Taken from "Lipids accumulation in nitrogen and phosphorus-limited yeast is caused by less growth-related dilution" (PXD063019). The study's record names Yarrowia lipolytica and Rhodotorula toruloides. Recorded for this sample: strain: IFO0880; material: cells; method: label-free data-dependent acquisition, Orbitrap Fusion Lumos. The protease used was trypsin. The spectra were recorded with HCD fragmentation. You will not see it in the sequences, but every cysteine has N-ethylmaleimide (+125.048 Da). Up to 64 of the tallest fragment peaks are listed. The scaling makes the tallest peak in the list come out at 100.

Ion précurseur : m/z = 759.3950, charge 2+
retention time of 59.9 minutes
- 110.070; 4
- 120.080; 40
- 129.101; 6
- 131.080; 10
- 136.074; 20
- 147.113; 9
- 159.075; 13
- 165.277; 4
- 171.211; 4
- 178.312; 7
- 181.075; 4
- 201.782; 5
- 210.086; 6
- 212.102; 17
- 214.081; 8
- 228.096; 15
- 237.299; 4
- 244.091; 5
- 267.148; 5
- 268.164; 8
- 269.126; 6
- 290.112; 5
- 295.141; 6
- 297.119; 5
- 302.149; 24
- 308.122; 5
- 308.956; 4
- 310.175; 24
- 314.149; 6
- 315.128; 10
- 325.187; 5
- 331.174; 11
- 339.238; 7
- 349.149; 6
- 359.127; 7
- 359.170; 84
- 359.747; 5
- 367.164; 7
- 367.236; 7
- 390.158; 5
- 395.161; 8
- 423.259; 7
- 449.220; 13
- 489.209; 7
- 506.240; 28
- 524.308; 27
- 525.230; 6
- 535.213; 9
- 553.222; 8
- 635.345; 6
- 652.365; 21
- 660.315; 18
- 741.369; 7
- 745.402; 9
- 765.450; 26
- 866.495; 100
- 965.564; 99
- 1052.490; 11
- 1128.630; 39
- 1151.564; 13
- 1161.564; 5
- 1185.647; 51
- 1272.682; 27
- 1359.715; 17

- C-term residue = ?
  K = lysine.

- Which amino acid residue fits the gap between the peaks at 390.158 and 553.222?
  They sit 163.064 apart, and that matches tyrosine (Y) (residue mass 163.063).

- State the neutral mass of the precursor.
  In daltons, 1516.775, from (m/z − 1.00728) × 2.

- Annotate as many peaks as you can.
  * 129.101 = y1-H2O
* 131.080 = a2
* 136.074 = immonium Y
* 147.113 = y1
* 159.075 = b2
* 228.096 = b3-H2O
* 290.112 = internal SGY-H2O
* 308.122 = internal SGY
* 310.175 = y2
* 315.128 = b4-H2O
* 390.158 = b5
* 423.259 = y3
* 524.308 = y4
* 525.230 = a6
* 535.213 = b6-H2O
* 553.222 = b6
* 635.345 = y5-NH3
* 652.365 = y5
* 765.450 = y6
* 866.495 = y7
* 965.564 = y8
* 1128.630 = y9
* 1185.647 = y10
* 1272.682 = y11
* 1359.715 = y12

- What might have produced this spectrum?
    ASSSGYVTLQTLYK | 99%

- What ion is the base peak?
  m/z 866.495 is y7: the last 7 residues (TLQTLYK), charge 1+.